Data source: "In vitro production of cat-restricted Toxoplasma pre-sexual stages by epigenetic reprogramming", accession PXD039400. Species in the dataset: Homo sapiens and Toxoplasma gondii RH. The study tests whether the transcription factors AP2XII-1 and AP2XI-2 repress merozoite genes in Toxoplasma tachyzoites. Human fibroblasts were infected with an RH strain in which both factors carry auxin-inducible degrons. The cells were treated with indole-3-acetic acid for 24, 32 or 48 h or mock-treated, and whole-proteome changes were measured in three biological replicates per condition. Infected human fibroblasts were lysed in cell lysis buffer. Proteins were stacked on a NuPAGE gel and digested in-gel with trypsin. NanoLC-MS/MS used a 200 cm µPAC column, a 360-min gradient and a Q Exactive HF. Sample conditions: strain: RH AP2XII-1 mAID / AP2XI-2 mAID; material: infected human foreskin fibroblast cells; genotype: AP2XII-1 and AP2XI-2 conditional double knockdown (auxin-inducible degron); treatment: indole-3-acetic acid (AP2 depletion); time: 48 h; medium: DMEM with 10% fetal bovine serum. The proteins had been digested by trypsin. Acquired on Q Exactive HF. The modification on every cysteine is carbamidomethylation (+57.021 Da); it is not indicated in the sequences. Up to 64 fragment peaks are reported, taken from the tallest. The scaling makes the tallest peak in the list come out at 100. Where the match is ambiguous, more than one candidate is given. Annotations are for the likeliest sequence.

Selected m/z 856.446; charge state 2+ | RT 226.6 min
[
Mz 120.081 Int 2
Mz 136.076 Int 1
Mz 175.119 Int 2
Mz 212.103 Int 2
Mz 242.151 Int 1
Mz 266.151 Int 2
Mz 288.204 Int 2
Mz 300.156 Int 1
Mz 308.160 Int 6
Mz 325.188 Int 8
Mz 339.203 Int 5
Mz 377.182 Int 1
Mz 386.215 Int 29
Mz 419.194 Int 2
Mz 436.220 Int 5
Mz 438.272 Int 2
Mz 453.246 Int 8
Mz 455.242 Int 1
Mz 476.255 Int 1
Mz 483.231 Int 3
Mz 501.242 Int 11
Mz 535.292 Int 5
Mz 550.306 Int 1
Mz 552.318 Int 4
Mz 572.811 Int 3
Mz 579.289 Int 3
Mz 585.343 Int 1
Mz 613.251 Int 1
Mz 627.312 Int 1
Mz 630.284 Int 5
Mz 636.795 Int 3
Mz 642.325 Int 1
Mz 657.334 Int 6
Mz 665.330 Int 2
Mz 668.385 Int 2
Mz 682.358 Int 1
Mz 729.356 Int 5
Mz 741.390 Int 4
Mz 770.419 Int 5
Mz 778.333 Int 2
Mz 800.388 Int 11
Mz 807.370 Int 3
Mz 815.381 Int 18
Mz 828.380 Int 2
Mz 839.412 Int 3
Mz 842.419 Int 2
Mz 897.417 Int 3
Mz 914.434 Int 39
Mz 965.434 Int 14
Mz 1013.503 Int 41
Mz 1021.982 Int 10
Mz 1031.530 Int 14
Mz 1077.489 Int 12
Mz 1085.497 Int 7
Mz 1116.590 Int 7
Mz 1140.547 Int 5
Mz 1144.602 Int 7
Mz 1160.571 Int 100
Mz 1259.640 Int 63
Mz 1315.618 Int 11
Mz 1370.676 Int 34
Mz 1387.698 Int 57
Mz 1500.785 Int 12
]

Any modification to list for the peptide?
Reportable modification: yes; deamidation on N12.

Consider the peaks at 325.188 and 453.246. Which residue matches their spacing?
The spacing of 128.058 matches glutamine (Q), whose residue mass is 128.059.

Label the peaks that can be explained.
120.081 immonium F
175.119 y1+
212.103 b2+
242.151 int(IQ)
300.156 int(AVE)
308.160 b3-NH3+
325.188 b3+
339.203 int(PIQ)
386.215 y4+
436.220 b4-NH3+
438.272 int(PIQV)
453.246 b4+
501.242 y5+
535.292 b5-NH3+
552.318 b5+
585.343 int(PIQVF)
630.284 y6+
682.358 b6-NH3+
729.356 y7+
800.388 y8+
914.434 y9+
1013.503 y10+
1160.571 y11+
1259.640 y12+
1370.676 y13-NH3+
1387.698 y13+
1500.785 y14+

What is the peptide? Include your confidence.
NPIQVFVNAVEN[Deamidated]GGPR, probability 0.99

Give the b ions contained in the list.
b2, b3, b4 and b5.

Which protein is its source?
40S ribosomal protein S5, putative (BN1205_102420, B9PPE8, Toxoplasma gondii), residues 95 to 110.

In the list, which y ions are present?
y1, y4, y5, y6, y7, y8, y9, y10, y11, y12, y13 and y14.

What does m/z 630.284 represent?
At m/z 630.284: y6+, corresponding to the last 6 residues (ENGGPR), charge 1+.